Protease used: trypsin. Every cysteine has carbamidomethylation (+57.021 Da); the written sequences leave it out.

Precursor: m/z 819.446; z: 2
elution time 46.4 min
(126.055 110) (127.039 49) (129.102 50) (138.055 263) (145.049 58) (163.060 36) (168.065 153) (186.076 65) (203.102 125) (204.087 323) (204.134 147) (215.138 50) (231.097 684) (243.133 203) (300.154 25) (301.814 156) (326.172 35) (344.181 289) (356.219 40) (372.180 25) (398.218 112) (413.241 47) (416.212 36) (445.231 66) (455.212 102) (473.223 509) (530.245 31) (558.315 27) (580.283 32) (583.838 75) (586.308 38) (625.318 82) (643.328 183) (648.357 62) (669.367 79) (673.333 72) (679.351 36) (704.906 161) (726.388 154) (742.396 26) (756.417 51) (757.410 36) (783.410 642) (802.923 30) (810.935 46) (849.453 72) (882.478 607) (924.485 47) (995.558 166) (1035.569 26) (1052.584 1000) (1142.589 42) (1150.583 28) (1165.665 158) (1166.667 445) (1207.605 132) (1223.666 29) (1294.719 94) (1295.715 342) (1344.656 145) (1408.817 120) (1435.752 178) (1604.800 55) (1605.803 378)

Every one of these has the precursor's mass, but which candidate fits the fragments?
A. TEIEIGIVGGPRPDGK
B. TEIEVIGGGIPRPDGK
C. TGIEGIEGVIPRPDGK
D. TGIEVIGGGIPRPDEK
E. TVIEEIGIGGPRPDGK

Answer: A
b and y ion matches: 16 for A, 9 for B, 3 for C, 0 for D and 6 for E.

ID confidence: 99%
Peak labels:
- 1052.58: y(11)
- 231.10: b(2)
- 783.41: y(8)
- 882.48: y(9)
- 473.22: b(4)
- 344.18: b(3)
- 243.13: int. EI
- 643.33: b(6)
- 995.56: y(10)
- 1165.67: y(12)
- 726.39: y(7)
- 204.13: y(2)
- 203.10: a(2)
- 455.21: b(4)-H2O
- 1294.72: y(13)
- 625.32: b(6)-H2O
- 669.37: y(6)
- 445.23: a(4)
- 756.42: b(7)
- 215.14: int. EI-CO
- 129.10: y(1)-H2O
- 413.24: int. IEIG
- 810.94: prec-NH3²⁺
- 356.22: int. IEI
- 586.31: b(5)
- 416.21: y(4)
- 326.17: b(3)-H2O
- 558.32: a(5)
- 300.15: int. EIG